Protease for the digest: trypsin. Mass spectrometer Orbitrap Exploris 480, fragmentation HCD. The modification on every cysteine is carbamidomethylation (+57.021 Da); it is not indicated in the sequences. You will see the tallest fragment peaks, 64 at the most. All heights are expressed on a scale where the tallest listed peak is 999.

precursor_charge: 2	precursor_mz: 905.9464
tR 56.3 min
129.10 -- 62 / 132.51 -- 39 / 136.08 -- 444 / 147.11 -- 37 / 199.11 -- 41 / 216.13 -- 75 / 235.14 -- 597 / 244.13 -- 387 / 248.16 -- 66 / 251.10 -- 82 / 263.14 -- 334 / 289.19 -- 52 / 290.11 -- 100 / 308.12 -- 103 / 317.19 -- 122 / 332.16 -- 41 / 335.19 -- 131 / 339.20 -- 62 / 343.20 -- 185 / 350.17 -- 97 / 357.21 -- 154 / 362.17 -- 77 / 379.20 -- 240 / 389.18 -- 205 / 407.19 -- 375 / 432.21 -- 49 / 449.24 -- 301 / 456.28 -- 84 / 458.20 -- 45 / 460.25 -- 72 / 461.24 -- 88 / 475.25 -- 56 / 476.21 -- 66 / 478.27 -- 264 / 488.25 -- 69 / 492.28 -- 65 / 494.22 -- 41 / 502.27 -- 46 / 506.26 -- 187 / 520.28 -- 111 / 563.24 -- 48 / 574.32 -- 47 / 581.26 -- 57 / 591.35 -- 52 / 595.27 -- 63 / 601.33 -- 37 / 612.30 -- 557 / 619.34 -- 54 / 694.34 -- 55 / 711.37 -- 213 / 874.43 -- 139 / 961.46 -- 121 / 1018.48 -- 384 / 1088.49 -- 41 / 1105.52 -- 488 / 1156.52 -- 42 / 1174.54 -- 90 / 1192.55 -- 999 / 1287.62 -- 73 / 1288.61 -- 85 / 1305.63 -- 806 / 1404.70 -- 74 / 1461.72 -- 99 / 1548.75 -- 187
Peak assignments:
* 129.10 = y1-18
* 136.08 = immonium Y
* 147.11 = y1
* 235.14 = a2
* 244.13 = SGV internal
* 248.16 = y2
* 251.10 = YS internal
* 263.14 = b2
* 290.11 = YSG-18 internal
* 308.12 = YSG internal
* 317.19 = y3-18
* 332.16 = b3-18
* 335.19 = y3
* 350.17 = b3
* 357.21 = SGVL internal
* 379.20 = a4
* 389.18 = b4-18
* 407.19 = b4
* 432.21 = y4-17
* 449.24 = y4
* 478.27 = a5
* 488.25 = b5-18
* 506.26 = b5
* 591.35 = a6
* 595.27 = y5-17
* 601.33 = b6-18
* 612.30 = y5
* 619.34 = b6
* 694.34 = y6-17
* 711.37 = y6
* 874.43 = y7
* 961.46 = y8
* 1018.48 = y9
* 1088.49 = y10-17
* 1105.52 = y10
* 1174.54 = y11-18
* 1192.55 = y11
* 1287.62 = y12-18
* 1288.61 = y12-17
* 1305.63 = y12
* 1404.70 = y13
* 1461.72 = y14
* 1548.75 = y15
Candidate peptides:
#1 VYSGVLSSGSYVYNSTK (0.99)
Molecular formula: C81H123N19O28
Precursor error: -0.1 ppm
Backbone bonds with an ion: 15 of 16
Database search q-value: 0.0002
Precursor neutral mass: 1809.878 Da
Order not fixed by the main ion series: V1-Y2